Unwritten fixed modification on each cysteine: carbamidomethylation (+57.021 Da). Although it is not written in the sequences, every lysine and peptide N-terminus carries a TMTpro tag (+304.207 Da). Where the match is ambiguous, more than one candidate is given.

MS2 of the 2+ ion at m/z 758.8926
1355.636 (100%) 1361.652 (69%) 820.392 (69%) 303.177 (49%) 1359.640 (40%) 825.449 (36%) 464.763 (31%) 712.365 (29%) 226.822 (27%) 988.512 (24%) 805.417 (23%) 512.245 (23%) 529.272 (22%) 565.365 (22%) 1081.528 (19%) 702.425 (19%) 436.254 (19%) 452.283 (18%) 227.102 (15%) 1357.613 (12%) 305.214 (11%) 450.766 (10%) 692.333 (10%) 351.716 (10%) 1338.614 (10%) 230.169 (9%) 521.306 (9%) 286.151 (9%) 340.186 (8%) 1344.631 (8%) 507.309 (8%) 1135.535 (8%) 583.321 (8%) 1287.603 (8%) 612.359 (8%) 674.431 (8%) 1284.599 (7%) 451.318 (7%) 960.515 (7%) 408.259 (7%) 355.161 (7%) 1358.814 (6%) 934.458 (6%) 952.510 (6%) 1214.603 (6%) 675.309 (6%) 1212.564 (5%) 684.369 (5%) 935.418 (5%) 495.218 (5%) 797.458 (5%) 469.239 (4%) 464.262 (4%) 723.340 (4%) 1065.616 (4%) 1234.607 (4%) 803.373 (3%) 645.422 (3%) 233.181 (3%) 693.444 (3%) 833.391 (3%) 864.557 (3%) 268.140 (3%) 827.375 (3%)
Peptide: MFELYPEQR (prob. 99%)
Elemental formula: C63[13C]7H106N14[15N]2O19S
Monoisotopic mass: 1515.7716 Da
Mass error: -0.7 ppm
Bonds covered: 6 of 8
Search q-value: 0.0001
Neutral mass: 1515.771 Da
Peak assignments:
y2 303.177
y4 529.272
y5 692.333
y6 805.417
y7 934.458
y8 1081.528
b1 436.254
b2 583.321
b3 712.365
b4 825.449
b5 988.512
b7 1214.603
y2-NH3 286.151
y4-NH3 512.245
y5-NH3 675.309
a1 408.259
a3 684.369
a4 797.458
a5 960.515
int PEQ 355.161
tag ion 305.214
Another precursor seems to contribute: FLHPEIVTVDPGYAEAGR (3+), giving b2 565.365, b3 702.425, y7 723.340, y8 820.392, y9 935.418, y11 1135.535, y12 1234.607

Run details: Enzymatic digestion was performed using trypsin. Mass spectrometer: Orbitrap Fusion Lumos.